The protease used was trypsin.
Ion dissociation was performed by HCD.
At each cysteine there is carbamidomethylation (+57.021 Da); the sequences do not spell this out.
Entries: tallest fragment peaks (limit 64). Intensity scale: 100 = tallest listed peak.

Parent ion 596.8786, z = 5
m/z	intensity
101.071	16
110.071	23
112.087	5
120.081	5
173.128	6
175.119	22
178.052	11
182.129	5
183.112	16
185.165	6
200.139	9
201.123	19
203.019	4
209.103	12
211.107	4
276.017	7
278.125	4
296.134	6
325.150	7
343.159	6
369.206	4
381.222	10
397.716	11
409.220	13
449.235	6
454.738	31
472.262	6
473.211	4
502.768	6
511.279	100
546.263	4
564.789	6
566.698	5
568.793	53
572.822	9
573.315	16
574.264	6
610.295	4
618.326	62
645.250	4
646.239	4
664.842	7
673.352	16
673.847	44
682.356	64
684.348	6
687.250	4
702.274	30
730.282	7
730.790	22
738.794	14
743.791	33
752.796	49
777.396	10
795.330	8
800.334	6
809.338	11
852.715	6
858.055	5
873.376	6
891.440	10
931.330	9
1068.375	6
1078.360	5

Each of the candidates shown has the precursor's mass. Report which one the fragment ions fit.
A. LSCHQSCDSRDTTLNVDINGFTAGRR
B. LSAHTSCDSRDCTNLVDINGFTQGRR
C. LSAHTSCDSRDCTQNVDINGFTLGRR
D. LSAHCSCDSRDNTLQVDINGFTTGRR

LSAHCSCDSRDNTLQVDINGFTTGRR (D). Matching b and y ions: 2 for A, 4 for B, 4 for C and 17 for D.

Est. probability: 0.99
Annotation: y9²⁺ (511.279); y12²⁺ (682.356); y11²⁺ (618.326); y10²⁺ (568.793); b13²⁺ (752.796); y12-NH3²⁺ (673.847); b13-H2O²⁺ (743.791); y8²⁺ (454.738); b12²⁺ (702.274); Imm-H (110.071); y1 (175.119); b2 (201.123); y5-NH3 (573.315); y12-H2O²⁺ (673.352); b2-H2O (183.112); Imm-Q (101.071); b4 (409.220); int. AH (209.103); y7²⁺ (397.716); b14²⁺ (809.338); a4 (381.222); y8-NH3 (891.440); y7-NH3 (777.396); b8 (931.330); y9-NH3²⁺ (502.768); b15²⁺ (873.376); y4-NH3 (472.262); a2 (173.128); y25⁵⁺ (574.264); int. SAH (296.134); int. QVD (343.159); b14-H2O²⁺ (800.334); Imm-F (120.081); y22³⁺ (858.055); Imm-R-NH3 (112.087); b11²⁺ (645.250); y6²⁺ (369.206); int. SRDN (473.211); int. SAH-H2O (278.125)